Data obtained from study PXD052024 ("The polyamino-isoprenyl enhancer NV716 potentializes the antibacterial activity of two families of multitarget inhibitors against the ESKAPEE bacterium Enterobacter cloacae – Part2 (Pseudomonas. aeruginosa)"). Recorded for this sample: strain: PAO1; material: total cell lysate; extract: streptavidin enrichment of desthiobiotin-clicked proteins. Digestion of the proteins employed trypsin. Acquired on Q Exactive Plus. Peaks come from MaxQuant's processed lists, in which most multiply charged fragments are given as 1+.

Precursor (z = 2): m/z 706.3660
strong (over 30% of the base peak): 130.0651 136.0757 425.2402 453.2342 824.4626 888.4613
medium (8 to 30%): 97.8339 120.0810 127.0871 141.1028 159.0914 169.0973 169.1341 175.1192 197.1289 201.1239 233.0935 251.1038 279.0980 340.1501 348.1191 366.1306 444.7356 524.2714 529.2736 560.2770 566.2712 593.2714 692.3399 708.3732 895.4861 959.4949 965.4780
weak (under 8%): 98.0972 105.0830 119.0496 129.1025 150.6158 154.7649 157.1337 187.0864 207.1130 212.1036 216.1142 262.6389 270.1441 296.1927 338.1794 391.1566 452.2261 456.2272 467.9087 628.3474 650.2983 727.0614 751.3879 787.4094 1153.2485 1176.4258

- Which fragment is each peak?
  175.1192	y1
197.1289	a2
207.1130	b2-H2O
340.1501	b3
425.2402	a4
444.7356	y8++
453.2342	b4
524.2714	b5
529.2736	y5-CH4SO
593.2714	y5
692.3399	y6
824.4626	y8-CH4SO
888.4613	y8
959.4949	y9

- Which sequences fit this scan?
  (-17.03)-QLDIAPVVAEAM(+15.99)R
Probability correct: 0.99

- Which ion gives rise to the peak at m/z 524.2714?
  m/z 524.2714 = b5; the first 5 residues (QLDIA), charge 1+.

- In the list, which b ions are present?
  b3, b4 and b5.

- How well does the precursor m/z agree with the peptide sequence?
  The deviation from the calculated m/z of 706.3661 is -0.2 ppm.